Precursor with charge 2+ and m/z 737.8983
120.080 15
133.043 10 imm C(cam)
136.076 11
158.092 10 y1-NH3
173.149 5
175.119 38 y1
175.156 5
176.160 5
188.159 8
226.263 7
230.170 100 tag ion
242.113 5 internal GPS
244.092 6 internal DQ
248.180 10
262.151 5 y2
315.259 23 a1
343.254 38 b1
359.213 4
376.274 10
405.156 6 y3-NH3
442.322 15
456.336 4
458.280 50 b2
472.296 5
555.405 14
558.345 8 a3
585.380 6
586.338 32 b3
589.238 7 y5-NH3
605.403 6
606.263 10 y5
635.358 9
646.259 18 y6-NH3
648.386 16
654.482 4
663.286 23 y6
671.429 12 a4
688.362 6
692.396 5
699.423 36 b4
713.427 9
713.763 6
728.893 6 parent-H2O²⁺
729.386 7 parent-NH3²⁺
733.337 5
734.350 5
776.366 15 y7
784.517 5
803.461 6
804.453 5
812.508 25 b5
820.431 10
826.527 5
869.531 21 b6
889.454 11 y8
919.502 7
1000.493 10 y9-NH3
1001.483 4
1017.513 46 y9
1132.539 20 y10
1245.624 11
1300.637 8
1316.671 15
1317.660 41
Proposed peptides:
1. (tmt)-LDQLLGPSC(cam)SR - firm, 99%
Formula: C59[13C]4H108N17[15N]O20S; Share of listed intensity explained: 66%; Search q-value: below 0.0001

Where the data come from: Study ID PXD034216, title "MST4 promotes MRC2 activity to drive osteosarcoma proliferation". Sample organism: Homo sapiens. Sample details: strain: SaOS-2; material: osteosarcoma cells; tmt mix: MST4 overexpression and empty vector control, three replicates each. Digest: trypsin. Mass spectrometer Orbitrap Fusion, fragmentation HCD.